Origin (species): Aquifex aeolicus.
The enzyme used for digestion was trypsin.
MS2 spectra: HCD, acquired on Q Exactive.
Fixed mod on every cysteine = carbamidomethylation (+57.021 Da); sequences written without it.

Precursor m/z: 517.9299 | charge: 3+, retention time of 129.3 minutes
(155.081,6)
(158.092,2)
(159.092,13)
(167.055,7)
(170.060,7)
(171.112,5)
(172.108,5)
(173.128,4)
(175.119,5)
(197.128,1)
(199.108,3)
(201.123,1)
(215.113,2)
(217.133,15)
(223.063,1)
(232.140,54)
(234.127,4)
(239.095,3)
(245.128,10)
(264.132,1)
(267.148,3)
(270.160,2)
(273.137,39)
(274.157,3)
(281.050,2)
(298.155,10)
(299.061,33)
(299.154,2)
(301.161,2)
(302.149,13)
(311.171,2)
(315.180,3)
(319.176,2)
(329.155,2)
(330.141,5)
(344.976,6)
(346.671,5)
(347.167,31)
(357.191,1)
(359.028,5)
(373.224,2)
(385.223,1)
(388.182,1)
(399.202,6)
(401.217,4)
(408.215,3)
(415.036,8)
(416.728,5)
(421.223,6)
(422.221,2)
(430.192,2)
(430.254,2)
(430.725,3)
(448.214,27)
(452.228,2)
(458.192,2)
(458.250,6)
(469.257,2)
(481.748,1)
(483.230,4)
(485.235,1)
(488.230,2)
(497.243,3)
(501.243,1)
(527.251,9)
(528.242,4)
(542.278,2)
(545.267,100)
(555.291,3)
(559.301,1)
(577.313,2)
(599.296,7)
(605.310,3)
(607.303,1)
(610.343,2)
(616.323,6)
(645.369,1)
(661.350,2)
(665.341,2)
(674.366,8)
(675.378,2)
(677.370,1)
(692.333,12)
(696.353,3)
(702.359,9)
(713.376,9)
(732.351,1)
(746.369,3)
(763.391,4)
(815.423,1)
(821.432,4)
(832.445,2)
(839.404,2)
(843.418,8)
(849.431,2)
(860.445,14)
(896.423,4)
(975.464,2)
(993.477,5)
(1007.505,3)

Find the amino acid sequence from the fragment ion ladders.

Taking the precursor at m/z 517.9299 with its charge of 3+, we get a neutral mass of 1550.768 Da.

y ions, from the C-terminus, starting at water plus a proton (19.018):
y1 175.119: +156.101 = R
y2 232.140: +57.021 = G
y3 347.167: +115.027 = possibly D
y4 448.214: +101.047 = T
y5 545.267: +97.053 = P
y6 692.333: +147.066 = F
y7 839.404: +147.071 = F
y8 896.423: +57.019 = G
y9 993.477: +97.054 = P
From: last y ion; to: whole peptide (MH+); difference: 558.30 = an unassigned stretch

b series, N-terminal end first, starting from the mass of a proton (1.007):
b2 315.180: +314.173 = perhaps K + W (order unknown)
b4 559.301: +244.121 = perhaps F + P, or L/I + M (order unknown)
b6 713.376: +154.075 = perhaps G + P (order unknown)
b7 860.445: +147.069 = F
b8 1007.505: +147.060 = F

Partial sequence: <gap 314.173><gap 244.121>PGFFPT<gap 115.027>GR.

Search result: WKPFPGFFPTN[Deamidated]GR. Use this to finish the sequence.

The gap of 314.173 is WK, calculated 314.174.
The gap of 244.121 is PF, calculated 244.121.
The gap of 115.027 is N[Deamidated], calculated 115.027.
Peptide mass: 1550.767 Da (calculated).

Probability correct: 99%
Peak identities: 175.119 y1, 232.140 y2, 347.167 y3, 448.214 y4, 545.267 y5, 273.137 y5²⁺, 692.333 y6, 346.671 y6²⁺, 839.404 y7, 896.423 y8, 993.477 y9, 497.243 y9²⁺, 315.180 b2, 158.092 b2²⁺, 559.301 b4, 713.376 b6, 357.191 b6²⁺, 860.445 b7, 430.725 b7²⁺, 1007.505 b8, 215.113 y2-NH3, 329.155 y3-H2O, 330.141 y3-NH3, 527.251 y5-H2O, 528.242 y5-NH3, 264.132 y5-H2O²⁺, 975.464 y9-H2O, 298.155 b2-NH3, 542.278 b4-NH3, 696.353 b6-NH3, 843.418 b7-NH3, 832.445 a7, 155.081 internal PG, 171.112 internal PT-CO, 199.108 internal PT, 217.133 internal PF-CO, 245.128 internal PF, 302.149 internal FPG, 373.224 internal KPF, 399.202 internal PFPG, 159.092 immonium W